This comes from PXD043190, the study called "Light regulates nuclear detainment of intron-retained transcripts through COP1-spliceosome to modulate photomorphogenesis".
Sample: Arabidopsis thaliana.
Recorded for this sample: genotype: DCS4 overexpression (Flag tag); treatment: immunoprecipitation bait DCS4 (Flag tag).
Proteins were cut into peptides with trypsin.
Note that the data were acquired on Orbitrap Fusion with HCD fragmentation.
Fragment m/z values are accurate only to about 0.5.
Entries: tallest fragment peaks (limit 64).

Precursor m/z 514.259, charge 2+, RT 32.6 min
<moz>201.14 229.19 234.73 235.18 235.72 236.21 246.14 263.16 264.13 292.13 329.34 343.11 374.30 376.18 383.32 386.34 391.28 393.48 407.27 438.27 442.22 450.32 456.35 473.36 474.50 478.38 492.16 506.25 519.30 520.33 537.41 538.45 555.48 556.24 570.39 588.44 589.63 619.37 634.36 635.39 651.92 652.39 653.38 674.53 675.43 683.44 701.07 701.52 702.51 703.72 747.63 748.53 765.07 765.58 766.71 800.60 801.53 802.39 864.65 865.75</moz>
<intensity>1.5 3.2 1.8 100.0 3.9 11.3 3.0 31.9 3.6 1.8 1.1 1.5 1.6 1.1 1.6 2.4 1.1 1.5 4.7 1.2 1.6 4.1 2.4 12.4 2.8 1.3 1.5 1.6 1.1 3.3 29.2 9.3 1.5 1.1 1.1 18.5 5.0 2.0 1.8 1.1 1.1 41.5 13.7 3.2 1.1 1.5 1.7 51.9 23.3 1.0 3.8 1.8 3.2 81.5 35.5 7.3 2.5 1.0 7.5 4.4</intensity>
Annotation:
ion	m/z
y2-NH3	229.19
a2	235.18
b2	263.16
y4	450.32
b4-H2O	473.36
b4-H2O iso1	474.50
y5-NH3	520.33
y5	537.41
y5 iso1	538.45
y6	652.39
y6 iso1	653.38
y7-H2O	747.63
y7	765.58
y7 iso1	766.71
y8	864.65
y8 iso1	865.75
Match: YVIDSGM(ox)VK
Confidence in the match: 0.99
Molecular formula: C45H74N10O15S
Matched intensity: 67%
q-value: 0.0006
Neutral mass: 1026.503 Da
Order not shown by the fragments: G6-K9